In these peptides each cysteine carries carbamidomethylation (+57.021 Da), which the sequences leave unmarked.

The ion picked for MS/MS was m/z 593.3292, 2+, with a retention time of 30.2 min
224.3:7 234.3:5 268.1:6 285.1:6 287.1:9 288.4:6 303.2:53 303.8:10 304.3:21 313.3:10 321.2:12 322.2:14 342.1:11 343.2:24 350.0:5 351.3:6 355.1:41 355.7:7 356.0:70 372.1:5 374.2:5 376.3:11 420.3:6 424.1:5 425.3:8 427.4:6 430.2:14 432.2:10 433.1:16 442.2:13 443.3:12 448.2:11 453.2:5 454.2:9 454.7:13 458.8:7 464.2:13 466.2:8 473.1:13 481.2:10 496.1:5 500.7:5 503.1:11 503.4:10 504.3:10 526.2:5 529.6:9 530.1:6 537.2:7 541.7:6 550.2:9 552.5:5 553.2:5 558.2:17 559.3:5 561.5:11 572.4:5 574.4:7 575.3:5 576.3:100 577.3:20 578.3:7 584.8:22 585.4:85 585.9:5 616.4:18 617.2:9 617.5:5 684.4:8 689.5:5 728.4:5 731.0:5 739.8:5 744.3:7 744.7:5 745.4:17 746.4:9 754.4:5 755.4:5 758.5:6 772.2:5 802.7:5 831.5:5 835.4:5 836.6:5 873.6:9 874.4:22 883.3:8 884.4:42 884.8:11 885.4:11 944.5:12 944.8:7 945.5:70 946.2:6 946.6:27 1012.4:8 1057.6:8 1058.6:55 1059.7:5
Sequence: KLAEQLAEQR
Match confidence: very strong
Modified residues: none
Formula: C50H88N16O17
Mass error: -6.3 ppm
Explained intensity: 14%
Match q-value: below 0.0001
Organism: Prymnesium parvum
Observed mass: 1184.644 Da
Peak identities: 224.3 is b2-H2O | 303.2 is y2 | 313.3 is b3 | 424.1 is b4-H2O | 425.3 is b4-NH3 | 432.2 is y3 | 442.2 is b4 | 503.1 is y4 | 529.6 is y9++ | 552.5 is b5-H2O | 616.4 is y5 | 754.4 is b7 | 873.6 is y7 | 883.3 is b8 | 944.5 is y8 | 1057.6 is y9

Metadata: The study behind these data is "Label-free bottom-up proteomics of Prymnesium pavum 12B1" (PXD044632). Taxonomy: Prymnesium parvum. Recorded for this sample: strain: 12B1; material: lyophilized cell pellet; extract: tryptic peptides (urea/SDS lysate). Digest: trypsin. Fragment spectra were generated by CID and measured on Orbitrap Fusion. Fragment m/z values are accurate only to about 0.5.